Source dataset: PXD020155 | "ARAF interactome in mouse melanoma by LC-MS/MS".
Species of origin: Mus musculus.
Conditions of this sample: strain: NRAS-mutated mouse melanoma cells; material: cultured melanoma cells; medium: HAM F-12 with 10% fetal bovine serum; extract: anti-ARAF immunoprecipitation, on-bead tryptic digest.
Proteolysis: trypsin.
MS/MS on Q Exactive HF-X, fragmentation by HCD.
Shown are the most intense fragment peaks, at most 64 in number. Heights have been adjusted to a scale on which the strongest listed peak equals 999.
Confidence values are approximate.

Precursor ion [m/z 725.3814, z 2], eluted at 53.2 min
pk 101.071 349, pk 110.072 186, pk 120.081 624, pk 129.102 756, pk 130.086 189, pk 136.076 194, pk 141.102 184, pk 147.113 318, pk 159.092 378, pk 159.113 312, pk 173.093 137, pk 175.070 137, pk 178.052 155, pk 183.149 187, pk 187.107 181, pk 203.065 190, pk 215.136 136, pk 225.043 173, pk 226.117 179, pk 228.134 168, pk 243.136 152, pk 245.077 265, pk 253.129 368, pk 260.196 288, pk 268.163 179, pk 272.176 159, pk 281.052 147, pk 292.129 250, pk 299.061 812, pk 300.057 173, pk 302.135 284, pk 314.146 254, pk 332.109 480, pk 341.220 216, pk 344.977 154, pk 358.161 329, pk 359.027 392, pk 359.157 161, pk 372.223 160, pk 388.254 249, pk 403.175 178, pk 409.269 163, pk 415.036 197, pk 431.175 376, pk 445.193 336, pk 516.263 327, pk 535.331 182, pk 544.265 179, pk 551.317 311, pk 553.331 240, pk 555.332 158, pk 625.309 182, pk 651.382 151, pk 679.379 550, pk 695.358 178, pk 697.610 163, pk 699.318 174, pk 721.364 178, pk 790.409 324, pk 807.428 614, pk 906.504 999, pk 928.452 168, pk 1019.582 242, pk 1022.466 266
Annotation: {"y7": 906.504, "y1-H2O": 129.102, "y6": 807.428, "y5": 679.379, "int(SDE)": 332.109, "b4": 431.175, "Q immonium": 101.071, "int(SDEI)": 445.193, "int(DEI)": 358.161, "a5": 516.263, "y6-NH3": 790.409, "y1": 147.113, "a2": 159.113, "y4": 551.317, "y2": 260.196, "b3": 302.135, "y3": 388.254, "y8": 1019.582, "int(IVQ)": 341.220, "Y immonium": 136.076, "y1-NH3": 130.086, "b6-H2O": 625.309, "b2": 187.107, "b5": 544.265}
Call: VSDEIVQQYQIK - almost certain
Chemical formula: C64H104N16O22
Monoisotopic mass: 1448.7511 Da
Error: -2.0 ppm
Intensity explained: 49%
Bonds covered: 10 of 11
Source protein: Mediator of RNA polymerase II transcription subunit 13 (Med13, Q5SWW4)
Species: Mus musculus
Precursor neutral mass: 1448.748 Da
Residues whose order the peaks leave open: V1-S2